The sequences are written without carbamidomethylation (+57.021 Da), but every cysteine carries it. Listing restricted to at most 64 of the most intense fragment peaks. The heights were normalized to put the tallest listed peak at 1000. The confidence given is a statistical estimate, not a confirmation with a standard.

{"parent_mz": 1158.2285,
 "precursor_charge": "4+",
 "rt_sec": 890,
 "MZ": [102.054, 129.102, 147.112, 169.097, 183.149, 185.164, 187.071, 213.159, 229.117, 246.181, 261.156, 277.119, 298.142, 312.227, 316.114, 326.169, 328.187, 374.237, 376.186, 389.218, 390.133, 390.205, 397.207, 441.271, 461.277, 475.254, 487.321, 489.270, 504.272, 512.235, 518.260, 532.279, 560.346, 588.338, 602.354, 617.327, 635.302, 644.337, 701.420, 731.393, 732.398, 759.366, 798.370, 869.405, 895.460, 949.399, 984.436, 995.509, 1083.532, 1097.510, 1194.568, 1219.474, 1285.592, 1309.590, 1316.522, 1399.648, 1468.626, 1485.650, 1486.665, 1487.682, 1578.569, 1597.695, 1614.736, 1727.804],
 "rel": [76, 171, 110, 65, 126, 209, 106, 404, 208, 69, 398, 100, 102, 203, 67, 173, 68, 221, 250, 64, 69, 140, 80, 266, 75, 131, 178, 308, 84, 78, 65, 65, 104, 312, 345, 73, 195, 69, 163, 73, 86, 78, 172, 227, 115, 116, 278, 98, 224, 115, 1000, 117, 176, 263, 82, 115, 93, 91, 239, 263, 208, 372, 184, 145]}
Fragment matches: 147.11 y1 +K | 246.18 y2 +V | 635.30 y5 +MEE | 798.37 y6 +Y | 869.41 y7 +A | 984.44 y8 +D | 1097.51 y9 +L | 1194.57 y10 +P | 1309.59 y11 +D | 644.34 b5 | 759.37 b6 +D | 1219.47 b10 | 1578.57 b13 +EDD | 129.10 y1-H2O | 316.11 internal EGE | 326.17 internal LDP | 390.13 internal EME | 397.21 internal PLDA | 102.05 Imm-E
Call: KWSLEDDDDDEDDPAEAEKEGNEMEGEELDPLDAYMEEVK
Estimated confidence: 90%
Formula: C192H285N45O84S2
Calculated monoisotopic mass: 4628.8854 Da
Precursor mass error: -0.1 ppm
Measured neutral mass: 4628.885 Da
Order taken from the database: K1-E5, E11-D13, P14-L29, M36-E38

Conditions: Digestion enzyme: trypsin. Recorded on Orbitrap Fusion Lumos.